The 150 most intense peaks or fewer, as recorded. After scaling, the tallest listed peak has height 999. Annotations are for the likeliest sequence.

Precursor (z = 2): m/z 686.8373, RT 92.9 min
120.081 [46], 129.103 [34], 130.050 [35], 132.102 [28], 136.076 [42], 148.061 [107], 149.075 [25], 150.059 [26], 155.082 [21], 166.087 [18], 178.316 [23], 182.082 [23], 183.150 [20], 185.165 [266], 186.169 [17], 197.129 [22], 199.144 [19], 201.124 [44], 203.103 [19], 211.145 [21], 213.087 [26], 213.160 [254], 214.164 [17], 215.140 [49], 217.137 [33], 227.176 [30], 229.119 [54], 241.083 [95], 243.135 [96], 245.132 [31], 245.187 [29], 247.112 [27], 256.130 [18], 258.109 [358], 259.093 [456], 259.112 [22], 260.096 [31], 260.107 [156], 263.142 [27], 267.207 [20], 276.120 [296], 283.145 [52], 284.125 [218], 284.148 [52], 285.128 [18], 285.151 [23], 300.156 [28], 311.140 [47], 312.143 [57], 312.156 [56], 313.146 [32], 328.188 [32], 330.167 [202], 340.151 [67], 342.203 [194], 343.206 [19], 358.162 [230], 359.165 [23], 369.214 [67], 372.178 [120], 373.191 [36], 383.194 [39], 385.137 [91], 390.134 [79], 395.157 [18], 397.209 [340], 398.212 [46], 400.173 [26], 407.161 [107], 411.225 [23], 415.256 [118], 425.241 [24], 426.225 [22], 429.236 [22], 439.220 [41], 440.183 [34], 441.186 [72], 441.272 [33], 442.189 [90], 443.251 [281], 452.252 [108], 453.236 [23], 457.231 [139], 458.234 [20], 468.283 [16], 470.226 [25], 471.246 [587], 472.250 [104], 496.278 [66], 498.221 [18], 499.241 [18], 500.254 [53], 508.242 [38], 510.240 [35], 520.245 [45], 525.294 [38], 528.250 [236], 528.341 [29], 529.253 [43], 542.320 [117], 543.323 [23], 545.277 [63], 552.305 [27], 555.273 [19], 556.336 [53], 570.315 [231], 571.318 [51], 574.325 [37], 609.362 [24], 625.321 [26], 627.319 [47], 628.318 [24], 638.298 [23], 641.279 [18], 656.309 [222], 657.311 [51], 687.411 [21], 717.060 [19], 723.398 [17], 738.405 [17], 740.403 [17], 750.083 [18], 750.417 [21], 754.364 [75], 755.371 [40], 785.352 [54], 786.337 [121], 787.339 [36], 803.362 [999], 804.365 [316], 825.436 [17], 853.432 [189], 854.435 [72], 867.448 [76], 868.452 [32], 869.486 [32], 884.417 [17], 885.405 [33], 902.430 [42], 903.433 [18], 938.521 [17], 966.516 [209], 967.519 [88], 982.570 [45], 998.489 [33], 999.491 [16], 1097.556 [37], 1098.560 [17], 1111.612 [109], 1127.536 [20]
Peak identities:
m/z 148.061: y1 +E
m/z 276.120: y2 +Q
m/z 407.161: y3 +M
m/z 520.245: y4 +L
m/z 803.362: y7 +PGE
m/z 902.430: y8 +V
m/z 213.160: b2 +VI
m/z 342.203: b3 +E
m/z 471.246: b4 +E
m/z 570.315: b5 +V
m/z 853.432: b8 +PGE
m/z 966.516: b9 +L
m/z 1097.556: b10 +M
m/z 130.050: y1-18
m/z 258.109: y2-18
m/z 259.093: y2-17
m/z 390.134: y3-17
m/z 785.352: y7-18
m/z 786.337: y7-17
m/z 884.417: y8-18
m/z 885.405: y8-17
m/z 453.236: b4-18
m/z 552.305: b5-18
m/z 185.165: a2
m/z 443.251: a4
m/z 542.320: a5
m/z 825.436: a8
m/z 938.521: a9
m/z 155.082: PG internal
m/z 197.129: VP internal
m/z 201.124: EV-28 internal
m/z 215.140: IE-28 internal
m/z 217.137: LM-28 internal
m/z 229.119: EV internal
m/z 243.135: IE internal
m/z 245.132: LM internal
m/z 260.107: MQ internal
m/z 284.125: PGE internal
m/z 300.156: GEL internal
m/z 340.151: EEV-18 internal
m/z 358.162: EEV internal
m/z 372.178: IEE internal
m/z 373.191: LMQ internal
m/z 383.194: EVPG internal
m/z 397.209: PGEL internal
m/z 528.250: PGELM internal
m/z 656.309: PGELMQ internal
m/z 186.169: a2 iso1
m/z 214.164: b2 iso1
m/z 259.112: y2-18 iso1
m/z 260.096: y2-17 iso1
m/z 285.128: PGE internal iso1
m/z 343.206: b3 iso1
m/z 359.165: EEV internal iso1
m/z 398.212: PGEL internal iso1
m/z 472.250: b4 iso1
m/z 529.253: PGELM internal iso1
m/z 543.323: a5 iso1
m/z 571.318: b5 iso1
m/z 657.311: PGELMQ internal iso1
m/z 787.339: y7-17 iso1
m/z 804.365: y7 iso1
m/z 854.435: b8 iso1
m/z 903.433: y8 iso1
m/z 967.519: b9 iso1
m/z 1098.560: b10 iso1
Peptide: VIEEVPGELMQE
Confidence in the match: high
Elemental formula: C59H97N13O22S
Calculated mass: 1371.6592 Da
Intensity explained: 71%
Precursor neutral mass: 1371.660 Da

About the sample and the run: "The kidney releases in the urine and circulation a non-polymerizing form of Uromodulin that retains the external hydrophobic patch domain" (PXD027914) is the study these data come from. The analysed material came from Homo sapiens. The sample: method: Orbitrap Fusion Lumos, chymotrypsin digest, EThcD. Enzymatic digestion was performed using chymotrypsin. Fragmentation | HCD.